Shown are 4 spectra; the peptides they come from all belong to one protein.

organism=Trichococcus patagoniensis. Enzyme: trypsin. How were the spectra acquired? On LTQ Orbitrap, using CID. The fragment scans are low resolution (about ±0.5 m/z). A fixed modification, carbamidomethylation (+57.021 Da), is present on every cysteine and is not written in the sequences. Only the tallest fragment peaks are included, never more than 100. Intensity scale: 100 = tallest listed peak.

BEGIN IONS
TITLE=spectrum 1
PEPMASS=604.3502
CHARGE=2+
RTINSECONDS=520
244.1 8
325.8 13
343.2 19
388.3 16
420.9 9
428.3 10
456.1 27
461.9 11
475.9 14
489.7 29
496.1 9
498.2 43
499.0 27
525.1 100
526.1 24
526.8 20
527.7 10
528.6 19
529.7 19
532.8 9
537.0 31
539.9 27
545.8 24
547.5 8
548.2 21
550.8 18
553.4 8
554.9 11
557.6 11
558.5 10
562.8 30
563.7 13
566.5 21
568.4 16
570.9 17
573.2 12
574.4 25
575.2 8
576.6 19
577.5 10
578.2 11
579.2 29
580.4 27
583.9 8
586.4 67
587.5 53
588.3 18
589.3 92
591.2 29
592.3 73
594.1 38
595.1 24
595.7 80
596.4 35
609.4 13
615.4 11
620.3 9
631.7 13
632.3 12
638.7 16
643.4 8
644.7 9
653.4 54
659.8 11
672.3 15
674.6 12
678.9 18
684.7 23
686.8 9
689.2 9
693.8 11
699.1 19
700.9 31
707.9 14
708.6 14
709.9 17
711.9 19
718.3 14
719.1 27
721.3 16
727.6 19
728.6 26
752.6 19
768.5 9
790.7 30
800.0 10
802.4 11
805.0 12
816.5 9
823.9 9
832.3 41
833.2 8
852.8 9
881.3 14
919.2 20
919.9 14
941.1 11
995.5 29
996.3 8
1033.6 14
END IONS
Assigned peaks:
| m/z | ion |
|---|---|
| 388.3 | y3+ |
| 525.1 | y4+ |
| 653.4 | y5+ |
| 881.3 | y7+ |
| 995.5 | y8+ |
| 498.2 | y8++ |
| 456.1 | b4+ |
| 1033.6 | b9+ |
| 802.4 | b7-H2O+ |
| 595.7 | precursor-H2O++ |
| 526.1 | y4+ isotope |
| 996.3 | y8+ isotope |
ID: IVNEVKHVNR (confident)

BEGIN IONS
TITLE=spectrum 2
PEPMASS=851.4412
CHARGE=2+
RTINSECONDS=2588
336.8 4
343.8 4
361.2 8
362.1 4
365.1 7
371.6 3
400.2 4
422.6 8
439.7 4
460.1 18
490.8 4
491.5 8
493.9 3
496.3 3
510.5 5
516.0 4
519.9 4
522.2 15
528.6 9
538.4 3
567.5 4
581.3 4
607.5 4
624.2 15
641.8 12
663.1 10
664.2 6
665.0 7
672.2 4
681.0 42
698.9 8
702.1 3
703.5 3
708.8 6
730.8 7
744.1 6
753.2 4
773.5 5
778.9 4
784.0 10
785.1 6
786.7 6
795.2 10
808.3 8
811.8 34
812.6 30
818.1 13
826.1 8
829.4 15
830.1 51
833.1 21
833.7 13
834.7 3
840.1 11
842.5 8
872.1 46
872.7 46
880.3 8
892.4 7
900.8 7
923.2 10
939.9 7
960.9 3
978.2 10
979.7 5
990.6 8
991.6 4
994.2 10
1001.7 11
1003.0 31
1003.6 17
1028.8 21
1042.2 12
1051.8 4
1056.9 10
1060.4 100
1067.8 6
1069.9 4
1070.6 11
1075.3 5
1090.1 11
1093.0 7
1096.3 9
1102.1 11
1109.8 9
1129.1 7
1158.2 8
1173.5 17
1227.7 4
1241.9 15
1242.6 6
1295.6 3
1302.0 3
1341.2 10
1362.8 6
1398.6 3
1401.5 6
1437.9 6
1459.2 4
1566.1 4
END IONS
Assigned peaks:
| m/z | ion |
|---|---|
| 361.2 | y2+ |
| 460.1 | y3+ |
| 872.1 | y7+ |
| 1060.4 | y9+ |
| 1173.5 | y10+ |
| 830.1 | b8+ |
| 1042.2 | b10+ |
| 624.2 | b6-H2O+ |
| 842.5 | precursor-H2O++ |
ID: ELGTQLGMPDSIVWR (confident)

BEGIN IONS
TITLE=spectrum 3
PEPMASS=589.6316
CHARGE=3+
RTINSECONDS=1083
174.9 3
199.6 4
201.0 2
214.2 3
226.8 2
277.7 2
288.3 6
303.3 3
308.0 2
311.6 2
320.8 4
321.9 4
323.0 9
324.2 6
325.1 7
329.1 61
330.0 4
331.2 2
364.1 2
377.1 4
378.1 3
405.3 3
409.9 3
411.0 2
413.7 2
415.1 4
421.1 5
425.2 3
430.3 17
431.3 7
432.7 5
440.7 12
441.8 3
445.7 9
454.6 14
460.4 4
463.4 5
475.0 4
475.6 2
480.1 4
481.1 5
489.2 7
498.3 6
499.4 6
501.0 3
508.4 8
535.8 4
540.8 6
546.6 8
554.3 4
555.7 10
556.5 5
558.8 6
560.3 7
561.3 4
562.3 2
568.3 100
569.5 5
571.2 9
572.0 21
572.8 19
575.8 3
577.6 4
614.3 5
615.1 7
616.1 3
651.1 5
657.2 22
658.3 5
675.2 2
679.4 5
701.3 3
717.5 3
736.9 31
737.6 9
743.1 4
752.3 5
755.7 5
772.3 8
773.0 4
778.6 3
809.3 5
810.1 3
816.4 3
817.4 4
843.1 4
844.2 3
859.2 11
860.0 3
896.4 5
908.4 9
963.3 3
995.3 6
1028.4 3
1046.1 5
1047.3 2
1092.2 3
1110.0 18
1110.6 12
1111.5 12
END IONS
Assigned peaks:
| m/z | ion |
|---|---|
| 303.3 | y2+ |
| 560.3 | y4+ |
| 657.2 | y5+ |
| 329.1 | y5++ |
| 772.3 | y6+ |
| 859.2 | y7+ |
| 430.3 | y7++ |
| 736.9 | y13++ |
| 752.3 | b6+ |
| 809.3 | b7+ |
| 908.4 | b8+ |
| 454.6 | b8++ |
| 1110.6 | b10+ |
| 555.7 | b10++ |
| 445.7 | b8-H2O++ |
| 546.6 | b10-H2O++ |
| 658.3 | y5+ isotope |
| 810.1 | b7+ isotope |
| 860.0 | y7+ isotope |
ID: FM[Oxidation]DKLTGVSDPEQKR (confident)

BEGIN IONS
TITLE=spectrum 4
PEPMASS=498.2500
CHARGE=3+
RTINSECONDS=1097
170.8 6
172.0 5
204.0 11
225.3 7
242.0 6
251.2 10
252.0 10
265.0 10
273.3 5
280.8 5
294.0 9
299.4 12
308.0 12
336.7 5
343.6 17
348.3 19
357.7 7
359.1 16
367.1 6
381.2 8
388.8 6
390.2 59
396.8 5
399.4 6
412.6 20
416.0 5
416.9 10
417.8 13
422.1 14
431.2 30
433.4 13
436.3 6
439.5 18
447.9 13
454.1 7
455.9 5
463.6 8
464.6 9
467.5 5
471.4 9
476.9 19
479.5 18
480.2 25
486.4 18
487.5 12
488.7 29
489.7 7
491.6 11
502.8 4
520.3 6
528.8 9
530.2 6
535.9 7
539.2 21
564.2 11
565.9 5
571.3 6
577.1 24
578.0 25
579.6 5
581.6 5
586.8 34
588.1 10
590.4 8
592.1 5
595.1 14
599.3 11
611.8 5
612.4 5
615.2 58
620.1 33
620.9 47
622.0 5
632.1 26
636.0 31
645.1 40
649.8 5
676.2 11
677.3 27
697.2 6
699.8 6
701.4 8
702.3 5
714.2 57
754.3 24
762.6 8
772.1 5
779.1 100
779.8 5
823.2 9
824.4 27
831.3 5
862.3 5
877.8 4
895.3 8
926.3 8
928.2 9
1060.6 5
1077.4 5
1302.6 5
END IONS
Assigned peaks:
| m/z | ion |
|---|---|
| 204.0 | y2+ |
| 416.0 | y4+ |
| 252.0 | y5++ |
| 632.1 | y6+ |
| 779.1 | y7+ |
| 390.2 | y7++ |
| 439.5 | y8++ |
| 615.2 | b6+ |
| 308.0 | b6++ |
| 714.2 | b7+ |
| 357.7 | b7++ |
| 431.2 | b8++ |
| 1077.4 | b10+ |
| 539.2 | b10++ |
| 645.1 | b12++ |
| 422.1 | b8-H2O++ |
| 586.8 | b11-H2O++ |
| 636.0 | b12-H2O++ |
ID: KGEGDQVM[Oxidation]ESLVGK (confident)

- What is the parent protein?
  GMP synthase [glutamine-hydrolyzing] (guaA, A0A2T5IMV0).

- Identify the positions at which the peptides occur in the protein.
  KGEGDQVMESLVGK (262-275), FMDKLTGVSDPEQKR (289-303), ELGTQLGMPDSIVWR (378-392), IVNEVKHVNR (492-501).

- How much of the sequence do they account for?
  The peptides include 54 of the 517 residues of the protein (10%).